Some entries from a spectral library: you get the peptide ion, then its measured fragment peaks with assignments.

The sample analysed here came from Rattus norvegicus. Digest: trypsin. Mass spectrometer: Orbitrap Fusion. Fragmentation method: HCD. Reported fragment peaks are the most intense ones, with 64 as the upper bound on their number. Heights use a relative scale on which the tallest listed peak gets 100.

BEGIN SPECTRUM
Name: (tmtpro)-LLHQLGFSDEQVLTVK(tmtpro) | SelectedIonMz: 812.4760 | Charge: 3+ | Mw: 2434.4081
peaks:
[120.081,10] [Imm-F]
[136.076,20]
[156.077,26]
[173.500,41]
[175.119,9]
[183.113,7]
[185.165,9]
[199.108,11]
[200.139,14]
[215.139,10]
[225.098,7]
[228.134,16]
[230.170,19]
[235.119,29]
[243.134,14]
[244.093,20]
[253.093,60]
[253.130,43]
[286.161,7]
[289.097,8]
[305.215,40] [tag ion]
[315.112,12]
[323.225,7]
[334.724,15] [b3^2]
[339.166,9] [internal EQV-H2O]
[343.238,18]
[348.167,11]
[357.177,10] [internal EQV]
[366.177,100]
[378.213,7]
[384.756,7]
[388.288,33]
[398.754,37] [b4^2]
[407.156,11] [internal GFSD]
[418.299,28] [b1]
[443.170,8]
[451.320,59] [y1]
[455.296,12] [b5^2]
[461.305,13]
[465.245,50]
[483.806,29] [b6^2]
[530.362,13]
[531.383,24] [b2]
[543.343,12]
[546.393,8]
[550.388,22] [y2]
[557.340,8] [b7^2]
[651.436,29] [y3]
[658.371,11] [b9^2]
[658.871,14] [b9^2+i]
[668.441,20] [b3]
[677.325,13]
[721.260,9]
[722.891,10] [b10^2]
[723.393,14] [b10^2+i]
[731.404,13]
[764.520,18] [y4]
[786.921,12] [b11^2]
[787.421,19] [b11^2+i]
[789.479,13]
[796.501,10] [b4]
[849.318,7]
[933.338,8]
[1016.606,7]
END SPECTRUM
Reliability: 0.99

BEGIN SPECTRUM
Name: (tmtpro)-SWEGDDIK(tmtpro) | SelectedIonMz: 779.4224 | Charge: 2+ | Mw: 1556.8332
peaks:
[159.092,6] [Imm-W]
[173.150,5]
[173.501,19]
[175.119,5]
[179.170,6]
[230.170,68]
[232.177,10]
[233.180,28]
[248.194,7]
[251.204,4]
[305.215,45] [tag ion]
[316.130,4] [internal WE]
[323.225,5]
[348.257,6]
[362.236,3]
[364.252,17] [a1]
[374.236,12]
[376.252,3]
[388.288,11]
[392.247,79] [b1]
[417.127,4] [internal EGDD]
[420.241,4]
[424.288,4]
[451.320,100] [y1]
[452.283,9]
[547.272,3]
[550.331,14] [a2]
[560.316,5] [b2-H2O]
[564.404,87] [y2]
[578.326,23] [b2]
[603.204,4]
[664.362,5]
[679.374,13] [a3]
[679.431,46] [y3]
[695.358,3]
[707.368,51] [b3]
[764.390,7] [b4]
[770.419,5] [precursor-H2O^2]
[782.400,3]
[794.456,6] [y4]
[839.326,4]
[851.479,38] [y5]
[879.417,43] [b5]
[962.510,6] [y6-H2O]
[976.433,4] [b6-H2O]
[980.523,14] [y6]
[994.443,98] [b6]
[1079.531,3] [a7]
[1098.512,4]
[1107.527,27] [b7]
[1125.539,3]
[1166.600,16] [y7]
[1253.632,13]
[1328.677,8]
[1378.696,5]
[1379.683,8]
[1382.700,6]
[1383.702,7]
[1384.706,9]
[1396.704,27]
[1397.704,37]
[1400.715,29]
[1401.719,36]
[1402.723,50]
END SPECTRUM
Reliability: 0.99

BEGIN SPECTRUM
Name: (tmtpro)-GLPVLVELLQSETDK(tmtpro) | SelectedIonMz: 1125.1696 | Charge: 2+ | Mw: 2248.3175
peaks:
[169.134,2] [internal PV-CO]
[173.501,27]
[175.119,3]
[197.128,5] [internal PV]
[213.160,2] [internal VL]
[230.170,14]
[232.177,3]
[233.180,7]
[242.150,2] [internal LQ]
[279.046,2]
[293.187,2]
[305.214,19] [tag ion]
[310.212,11] [internal LPV]
[334.241,3] [a1]
[340.800,2]
[342.203,2] [internal LVE]
[343.206,2]
[361.233,3]
[362.236,65] [b1]
[388.288,9]
[392.767,4]
[409.280,8] [internal PVLV]
[442.300,4]
[447.325,38] [a2]
[451.320,42] [y1]
[474.319,3]
[475.320,100] [b2]
[506.821,2]
[510.328,3]
[528.383,3]
[538.323,8] [internal PVLVE]
[566.346,16] [y2]
[572.372,6] [b3]
[606.928,3]
[643.445,16] [a4]
[651.407,10] [internal PVLVEL]
[667.394,15] [y3]
[671.441,39] [b4]
[741.232,2]
[756.529,8] [a5]
[764.491,4]
[784.524,33] [b5]
[796.435,7] [y4]
[855.599,4] [a6]
[883.468,22] [y5]
[883.593,22] [b6]
[993.516,5] [y6-H2O]
[994.500,7] [y6-NH3]
[1011.527,13] [y6]
[1012.635,21] [b7]
[1041.085,2]
[1074.714,2]
[1083.688,3]
[1237.694,6] [y8]
[1238.801,6] [b9]
[1348.722,3] [y9-H2O]
[1366.737,7] [y9]
[1366.856,5] [b10]
[1465.799,5] [y10]
[1578.883,5] [y11]
[1769.669,2]
[1775.005,5] [y13]
[1788.435,2]
[1879.028,3]
END SPECTRUM
Reliability: 0.99